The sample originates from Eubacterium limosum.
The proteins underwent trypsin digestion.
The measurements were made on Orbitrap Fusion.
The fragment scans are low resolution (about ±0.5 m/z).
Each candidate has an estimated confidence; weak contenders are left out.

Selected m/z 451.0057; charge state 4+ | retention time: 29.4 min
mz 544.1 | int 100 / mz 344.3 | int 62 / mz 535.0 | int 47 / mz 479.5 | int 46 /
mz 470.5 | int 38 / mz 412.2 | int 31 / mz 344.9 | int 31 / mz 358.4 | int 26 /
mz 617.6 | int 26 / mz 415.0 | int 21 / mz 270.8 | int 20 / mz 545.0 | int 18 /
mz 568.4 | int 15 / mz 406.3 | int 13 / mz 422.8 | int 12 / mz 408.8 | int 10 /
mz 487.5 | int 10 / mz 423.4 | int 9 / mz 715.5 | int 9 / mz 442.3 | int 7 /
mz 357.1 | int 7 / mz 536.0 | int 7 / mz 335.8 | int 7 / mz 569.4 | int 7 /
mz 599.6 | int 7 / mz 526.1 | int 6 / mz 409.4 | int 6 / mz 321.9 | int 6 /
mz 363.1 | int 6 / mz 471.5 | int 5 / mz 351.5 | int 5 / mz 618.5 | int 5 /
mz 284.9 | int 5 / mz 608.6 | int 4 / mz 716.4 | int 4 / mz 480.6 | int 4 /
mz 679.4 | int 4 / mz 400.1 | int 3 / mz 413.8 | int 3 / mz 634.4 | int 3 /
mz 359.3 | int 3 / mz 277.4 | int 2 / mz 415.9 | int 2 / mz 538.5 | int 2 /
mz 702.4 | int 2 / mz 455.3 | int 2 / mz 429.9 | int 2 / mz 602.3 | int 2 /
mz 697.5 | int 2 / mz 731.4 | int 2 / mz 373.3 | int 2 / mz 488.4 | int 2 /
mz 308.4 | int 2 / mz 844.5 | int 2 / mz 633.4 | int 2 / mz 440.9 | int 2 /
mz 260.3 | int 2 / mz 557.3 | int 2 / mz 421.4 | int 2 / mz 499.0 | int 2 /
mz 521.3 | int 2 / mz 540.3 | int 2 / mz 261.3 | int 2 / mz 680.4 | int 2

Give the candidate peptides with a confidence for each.
GIHFLFEENKVNLIK - 0.99

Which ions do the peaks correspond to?
- 358.4: b6^2
- 412.2: y10^3
- 415.0: y7^2
- 422.8: b7^2
- 455.3: b4
- 479.5: y8^2
- 487.5: y4 or b8^2
- 544.1: y9^2
- 568.4: b5
- 617.6: y10^2
- 715.5: b6
- 716.4: b6 isotope
- 844.5: b7

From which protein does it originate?
Dihydrolipoyl dehydrogenase (lpd, A0A6N2YYR4), residues 94 to 108; the same sequence is also encoded elsewhere (other genes: 1).

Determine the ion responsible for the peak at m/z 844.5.
The peak at m/z 844.5 belongs to b7, i.e. the first 7 residues (GIHFLFE), charge 1+.

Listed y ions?
y7, y8, y9 and y10.

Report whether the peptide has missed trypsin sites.
n = 1; after K10.